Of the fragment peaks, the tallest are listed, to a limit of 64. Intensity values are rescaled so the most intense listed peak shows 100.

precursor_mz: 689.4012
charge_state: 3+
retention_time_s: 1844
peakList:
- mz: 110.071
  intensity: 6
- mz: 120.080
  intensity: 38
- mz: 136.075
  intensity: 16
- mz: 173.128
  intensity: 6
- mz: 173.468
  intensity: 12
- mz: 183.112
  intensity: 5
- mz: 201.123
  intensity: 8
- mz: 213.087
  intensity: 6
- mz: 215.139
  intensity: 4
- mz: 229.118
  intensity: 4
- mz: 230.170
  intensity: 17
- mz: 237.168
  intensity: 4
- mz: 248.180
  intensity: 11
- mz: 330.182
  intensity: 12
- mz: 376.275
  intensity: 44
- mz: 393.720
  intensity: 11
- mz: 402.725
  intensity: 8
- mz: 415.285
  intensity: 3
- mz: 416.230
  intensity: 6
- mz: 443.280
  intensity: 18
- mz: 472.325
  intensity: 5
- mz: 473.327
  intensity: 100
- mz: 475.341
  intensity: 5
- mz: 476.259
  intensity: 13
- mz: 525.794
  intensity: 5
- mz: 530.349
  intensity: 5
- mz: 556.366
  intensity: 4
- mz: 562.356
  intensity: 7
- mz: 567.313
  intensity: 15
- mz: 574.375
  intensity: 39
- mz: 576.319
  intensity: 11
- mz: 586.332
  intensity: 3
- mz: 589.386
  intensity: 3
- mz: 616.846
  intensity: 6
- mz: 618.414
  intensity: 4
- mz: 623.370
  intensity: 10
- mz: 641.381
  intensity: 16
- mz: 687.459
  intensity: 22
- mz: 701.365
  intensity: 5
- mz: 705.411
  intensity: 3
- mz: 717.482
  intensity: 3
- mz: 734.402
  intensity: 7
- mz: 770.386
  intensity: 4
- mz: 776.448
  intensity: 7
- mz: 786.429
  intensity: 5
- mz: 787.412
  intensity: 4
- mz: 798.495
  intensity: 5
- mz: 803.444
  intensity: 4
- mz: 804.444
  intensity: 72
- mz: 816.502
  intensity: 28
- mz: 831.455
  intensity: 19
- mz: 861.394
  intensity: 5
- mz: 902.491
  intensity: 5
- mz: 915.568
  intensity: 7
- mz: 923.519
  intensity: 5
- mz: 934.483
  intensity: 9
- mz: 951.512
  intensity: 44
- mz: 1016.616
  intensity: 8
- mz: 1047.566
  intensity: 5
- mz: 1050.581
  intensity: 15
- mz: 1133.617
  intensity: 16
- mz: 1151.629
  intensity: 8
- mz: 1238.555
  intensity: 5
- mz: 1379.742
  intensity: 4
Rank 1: [+229.1629]-NVPTYFVTVEITPK[+229.1629] (99%)
Formula: C92[13C]8H158N18[15N]2O26
Calculated mass: 2065.1865 Da
Mass error: -2.3 ppm
Intensity explained: 73%
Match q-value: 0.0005
Protein match: Signal peptidase complex subunit 2 (CTHT_0009190, G0S091)
Location: 120-133
Ions assigned:
473.327  y2
804.444  b5
951.512  b6
376.275  y1
574.375  y3
120.080  immonium F
816.502  y5
687.459  y4
443.280  b2
230.170  whole tag
641.381  b4
1133.617  b8-H2O
136.075  immonium Y
1050.581  b7
623.370  b4-H2O
934.483  b6-NH3
1016.616  y7
201.123  int(VT)
1151.629  b8
776.448  a5
915.568  y6
173.128  int(VT-CO)
923.519  a6
798.495  y5-H2O
183.112  int(VT-H2O)
786.429  b5-H2O
787.412  b5-NH3
1379.742  b10
237.168  y2++
229.118  int(VE)
215.139  int(IT)
556.366  y3-H2O
415.285  a2

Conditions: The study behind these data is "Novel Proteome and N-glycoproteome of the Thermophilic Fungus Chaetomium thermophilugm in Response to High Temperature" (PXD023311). The sample analysed here came from Thermochaetoides thermophila. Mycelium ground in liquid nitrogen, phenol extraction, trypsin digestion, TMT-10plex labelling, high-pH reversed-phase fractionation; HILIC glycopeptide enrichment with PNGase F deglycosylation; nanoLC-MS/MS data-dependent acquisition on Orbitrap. Sample conditions: strain: CGMCC 3.17990; material: mycelium; medium: CCM medium; time: 3 days growth; temperature: 30, 50 and 55 °C mixed in one TMT set; fraction: 16. The peptides come from proteins digested with trypsin. Note that the data were acquired on Q Exactive Plus with HCD fragmentation.